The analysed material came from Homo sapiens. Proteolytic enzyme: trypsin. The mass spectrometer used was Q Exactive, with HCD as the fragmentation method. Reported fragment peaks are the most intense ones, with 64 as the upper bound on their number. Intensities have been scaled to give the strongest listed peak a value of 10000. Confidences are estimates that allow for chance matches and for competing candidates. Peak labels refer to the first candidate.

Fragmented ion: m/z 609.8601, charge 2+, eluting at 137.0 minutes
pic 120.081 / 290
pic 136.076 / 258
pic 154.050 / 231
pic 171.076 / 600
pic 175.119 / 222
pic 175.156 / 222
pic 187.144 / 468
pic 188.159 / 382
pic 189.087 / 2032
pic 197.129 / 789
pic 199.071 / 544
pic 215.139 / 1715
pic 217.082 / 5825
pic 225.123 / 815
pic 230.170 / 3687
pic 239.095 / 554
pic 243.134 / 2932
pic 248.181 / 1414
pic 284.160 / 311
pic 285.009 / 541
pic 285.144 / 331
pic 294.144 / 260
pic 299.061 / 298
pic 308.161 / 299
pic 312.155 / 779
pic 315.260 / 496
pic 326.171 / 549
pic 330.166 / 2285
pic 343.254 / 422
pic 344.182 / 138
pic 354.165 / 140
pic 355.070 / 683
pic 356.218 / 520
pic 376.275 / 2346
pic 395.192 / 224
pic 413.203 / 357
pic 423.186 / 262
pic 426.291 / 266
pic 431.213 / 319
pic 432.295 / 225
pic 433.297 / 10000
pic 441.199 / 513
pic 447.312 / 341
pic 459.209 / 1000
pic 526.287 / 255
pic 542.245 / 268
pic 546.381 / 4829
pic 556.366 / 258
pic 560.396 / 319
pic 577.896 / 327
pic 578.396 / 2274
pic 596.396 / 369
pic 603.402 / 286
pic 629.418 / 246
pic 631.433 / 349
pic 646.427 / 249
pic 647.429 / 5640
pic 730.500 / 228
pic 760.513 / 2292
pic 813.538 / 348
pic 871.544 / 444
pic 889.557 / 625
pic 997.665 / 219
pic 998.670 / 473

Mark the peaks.
187.144,int. LT-CO
189.087,a_2
197.129,int. LT-H2O
199.071,b_2-H2O
215.139,int. LT
217.082,b_2
225.123,int. EL-H2O
230.170,intact tag
243.134,int. EL
312.155,b_3-H2O
326.171,int. ELT-H2O
330.166,b_3
344.182,int. ELT
356.218,int. LEL
376.275,y_1
431.213,a_4
433.297,y_2
441.199,b_4-H2O
459.209,b_4
546.381,y_3
629.418,y_4-H2O
647.429,y_4
760.513,y_5
871.544,y_6-H2O
889.557,y_6

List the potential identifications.
#1 SELELTLGK[+229.1629] - 99%

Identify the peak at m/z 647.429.
What appears at m/z 647.429 is y_4, namely the last 4 residues (TLGK), charge 1+.